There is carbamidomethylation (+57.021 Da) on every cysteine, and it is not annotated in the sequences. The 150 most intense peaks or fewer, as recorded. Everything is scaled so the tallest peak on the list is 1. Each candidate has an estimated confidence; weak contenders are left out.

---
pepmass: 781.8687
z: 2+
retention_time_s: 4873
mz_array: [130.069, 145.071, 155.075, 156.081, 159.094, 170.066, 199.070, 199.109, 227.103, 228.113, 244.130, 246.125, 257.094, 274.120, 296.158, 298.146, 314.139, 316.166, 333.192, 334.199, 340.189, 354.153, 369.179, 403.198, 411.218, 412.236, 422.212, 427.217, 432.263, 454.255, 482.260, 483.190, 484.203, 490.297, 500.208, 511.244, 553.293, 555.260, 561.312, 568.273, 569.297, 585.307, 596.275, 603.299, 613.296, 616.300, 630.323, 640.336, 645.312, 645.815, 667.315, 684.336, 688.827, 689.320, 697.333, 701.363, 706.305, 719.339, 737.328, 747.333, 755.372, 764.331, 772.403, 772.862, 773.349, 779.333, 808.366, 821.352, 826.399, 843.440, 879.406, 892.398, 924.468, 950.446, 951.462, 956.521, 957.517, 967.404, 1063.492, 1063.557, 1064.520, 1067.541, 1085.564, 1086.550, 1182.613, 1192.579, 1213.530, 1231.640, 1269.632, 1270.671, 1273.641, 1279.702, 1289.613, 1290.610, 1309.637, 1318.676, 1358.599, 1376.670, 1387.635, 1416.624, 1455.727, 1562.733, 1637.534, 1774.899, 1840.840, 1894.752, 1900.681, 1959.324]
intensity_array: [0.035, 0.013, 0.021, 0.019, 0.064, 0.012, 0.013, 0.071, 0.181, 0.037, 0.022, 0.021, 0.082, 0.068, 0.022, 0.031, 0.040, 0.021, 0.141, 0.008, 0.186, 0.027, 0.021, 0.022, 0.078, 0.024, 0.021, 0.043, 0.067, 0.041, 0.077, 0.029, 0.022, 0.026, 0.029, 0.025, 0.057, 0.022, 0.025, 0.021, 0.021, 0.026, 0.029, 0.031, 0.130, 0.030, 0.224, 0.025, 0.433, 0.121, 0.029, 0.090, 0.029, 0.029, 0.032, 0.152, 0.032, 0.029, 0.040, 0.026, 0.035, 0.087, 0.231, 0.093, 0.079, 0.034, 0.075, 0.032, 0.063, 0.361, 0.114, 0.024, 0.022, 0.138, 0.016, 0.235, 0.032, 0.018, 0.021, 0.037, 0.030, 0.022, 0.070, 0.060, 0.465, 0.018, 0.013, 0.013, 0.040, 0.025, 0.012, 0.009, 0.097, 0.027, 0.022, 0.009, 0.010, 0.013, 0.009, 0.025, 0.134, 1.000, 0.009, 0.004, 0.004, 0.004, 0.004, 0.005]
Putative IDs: none found

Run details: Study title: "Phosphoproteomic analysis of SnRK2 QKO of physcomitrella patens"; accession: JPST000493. Proteins were subjected to digestion with trypsin. MS/MS acquired on TripleTOF 5600.